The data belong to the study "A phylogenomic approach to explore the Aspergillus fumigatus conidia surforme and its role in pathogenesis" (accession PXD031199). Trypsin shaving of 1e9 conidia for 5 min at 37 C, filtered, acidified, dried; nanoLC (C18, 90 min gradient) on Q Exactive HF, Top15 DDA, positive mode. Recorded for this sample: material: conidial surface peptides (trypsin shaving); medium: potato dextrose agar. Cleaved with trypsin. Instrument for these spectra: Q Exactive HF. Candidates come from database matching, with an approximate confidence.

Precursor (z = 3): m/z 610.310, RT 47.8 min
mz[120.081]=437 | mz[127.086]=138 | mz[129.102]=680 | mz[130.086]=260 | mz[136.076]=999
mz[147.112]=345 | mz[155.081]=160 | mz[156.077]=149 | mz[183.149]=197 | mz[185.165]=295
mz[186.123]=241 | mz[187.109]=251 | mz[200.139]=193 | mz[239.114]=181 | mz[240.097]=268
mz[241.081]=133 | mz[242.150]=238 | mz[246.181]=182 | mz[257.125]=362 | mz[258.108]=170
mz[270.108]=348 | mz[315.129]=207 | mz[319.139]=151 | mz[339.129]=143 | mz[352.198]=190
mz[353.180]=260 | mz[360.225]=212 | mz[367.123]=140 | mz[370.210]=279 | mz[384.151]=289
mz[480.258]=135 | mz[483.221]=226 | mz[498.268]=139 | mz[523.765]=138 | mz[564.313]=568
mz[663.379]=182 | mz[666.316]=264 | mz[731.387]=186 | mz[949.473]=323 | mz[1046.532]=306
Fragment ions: [(120.081, "imm(F)"), (127.086, "internal PG-CO"), (129.102, "y1-H2O"), (130.086, "y1-NH3"), (147.112, "y1"), (155.081, "internal PG"), (239.114, "b2-H2O"), (240.097, "b2-NH3"), (242.150, "internal QL"), (246.181, "y2"), (257.125, "b2"), (258.108, "internal QE"), (270.108, "internal PGD"), (315.129, "internal QEG"), (319.139, "internal GFN"), (352.198, "b3-H2O"), (353.180, "b3-NH3"), (360.225, "y3"), (370.210, "b3"), (384.151, "internal PGDN"), (480.258, "b4-H2O"), (483.221, "internal PGDNV"), (498.268, "b4"), (523.765, "y10(2+)"), (564.313, "y5"), (663.379, "y6"), (666.316, "b6-H2O"), (949.473, "y9"), (1046.532, "y10")]
Peptide matches:
1) QQLQEGVPGDNVGFNVK | 99%
Molecular formula: C79H125N23O27
Explained intensity: 72%
Stretches of unproven order: E5-V7, G9-N11, G13-F14